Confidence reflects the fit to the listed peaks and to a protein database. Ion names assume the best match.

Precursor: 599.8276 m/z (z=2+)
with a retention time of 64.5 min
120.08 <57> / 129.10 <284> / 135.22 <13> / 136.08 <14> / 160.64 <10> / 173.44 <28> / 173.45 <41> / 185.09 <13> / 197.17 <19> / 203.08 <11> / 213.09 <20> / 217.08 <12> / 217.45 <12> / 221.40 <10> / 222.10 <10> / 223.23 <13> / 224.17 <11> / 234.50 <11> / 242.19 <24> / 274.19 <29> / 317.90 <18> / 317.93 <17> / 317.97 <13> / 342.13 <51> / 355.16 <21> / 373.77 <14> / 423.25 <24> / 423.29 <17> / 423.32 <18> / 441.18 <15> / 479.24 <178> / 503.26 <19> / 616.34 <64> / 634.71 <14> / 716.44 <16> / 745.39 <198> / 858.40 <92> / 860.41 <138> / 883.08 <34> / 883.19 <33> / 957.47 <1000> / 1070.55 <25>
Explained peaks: 274.19 is y2 +RV, 503.26 is y4 +ND, 616.34 is y5 +I, 745.39 is y6 +E, 860.41 is y7 +D, 957.47 is y8 +P, 479.24 is y8^2, 1070.55 is y9 +I, 242.19 is b2 +KI, 224.17 is b2-18, 185.09 is internal PD-28, 213.09 is internal PD, 342.13 is internal PDE
Rank 1: KIPDEINDRV
P(correct): 0.98
Lower-ranked matches: none
Calculated monoisotopic mass: 1197.6354 Da
Precursor mass error: +4.4 ppm
Share of listed intensity explained: 66%
Bonds covered: 7 of 9
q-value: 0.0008

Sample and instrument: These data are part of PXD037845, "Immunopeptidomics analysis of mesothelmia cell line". This one is from Homo sapiens. Cryomilled cells lysed in IGEPAL buffer; HLA-I complexes captured with W6/32 antibody, eluted with 10% acetic acid, RP-HPLC fractionated into 48 fractions concatenated to 10; nanoLC C18 Orbitrap Fusion DDA, HCD, no enzyme. The analysis was done without digesting the sample with a protease. Instrument: Orbitrap Fusion.